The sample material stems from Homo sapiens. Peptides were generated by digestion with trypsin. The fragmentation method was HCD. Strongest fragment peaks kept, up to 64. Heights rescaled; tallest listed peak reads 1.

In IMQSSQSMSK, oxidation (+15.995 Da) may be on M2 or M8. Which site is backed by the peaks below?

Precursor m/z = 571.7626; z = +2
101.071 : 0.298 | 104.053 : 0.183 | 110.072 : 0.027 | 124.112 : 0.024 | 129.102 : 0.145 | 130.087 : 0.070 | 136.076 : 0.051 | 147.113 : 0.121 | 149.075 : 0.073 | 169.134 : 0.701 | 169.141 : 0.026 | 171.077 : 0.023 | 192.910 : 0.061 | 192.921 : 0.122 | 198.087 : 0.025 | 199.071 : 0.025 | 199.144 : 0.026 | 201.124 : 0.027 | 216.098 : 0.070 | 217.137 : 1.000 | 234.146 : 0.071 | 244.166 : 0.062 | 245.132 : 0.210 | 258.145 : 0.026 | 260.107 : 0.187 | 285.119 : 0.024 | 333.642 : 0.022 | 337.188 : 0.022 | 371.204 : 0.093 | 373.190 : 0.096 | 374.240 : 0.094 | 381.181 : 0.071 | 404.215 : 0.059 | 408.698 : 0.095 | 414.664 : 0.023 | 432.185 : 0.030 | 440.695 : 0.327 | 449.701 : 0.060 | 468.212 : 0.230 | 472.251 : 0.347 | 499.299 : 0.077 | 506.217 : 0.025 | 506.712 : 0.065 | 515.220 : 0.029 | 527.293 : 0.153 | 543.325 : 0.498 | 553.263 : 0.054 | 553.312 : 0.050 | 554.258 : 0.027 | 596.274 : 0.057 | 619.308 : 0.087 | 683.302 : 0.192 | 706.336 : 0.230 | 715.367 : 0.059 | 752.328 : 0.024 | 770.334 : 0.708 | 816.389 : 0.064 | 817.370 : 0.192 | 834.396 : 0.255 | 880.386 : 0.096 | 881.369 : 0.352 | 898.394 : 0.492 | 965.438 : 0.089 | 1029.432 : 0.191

The modification lies on M8, hence IMQSSQSM[Oxidation]SK. Ion evidence (y(4) at 468.212, y(7) at 770.334 and y(8) at 898.394) fits M8, not M2.

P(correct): 99%
Identified fragments:
101.07: imm(Q)
104.05: imm(M)
129.10: y(1)-18
130.09: y(1)-17
147.11: y(1)
198.09: internal-QS-18
216.10: internal-QS
217.14: a(2)
234.15: y(2)
245.13: b(2)
260.11: internal-MQ
333.64: y(6)-17^2
373.19: b(3)
381.18: y(3)
404.22: y(4)-64
440.70: y(8)-18^2
449.70: y(8)^2
468.21: y(4)
506.22: y(9)-18^2
506.71: y(9)-17^2
515.22: y(9)^2
596.27: y(5)
619.31: y(6)-64
683.30: y(6)
706.34: y(7)-64
752.33: y(7)-18
770.33: y(7)
834.40: y(8)-64
880.39: y(8)-18
881.37: y(8)-17
898.39: y(8)
965.44: y(9)-64
1029.43: y(9)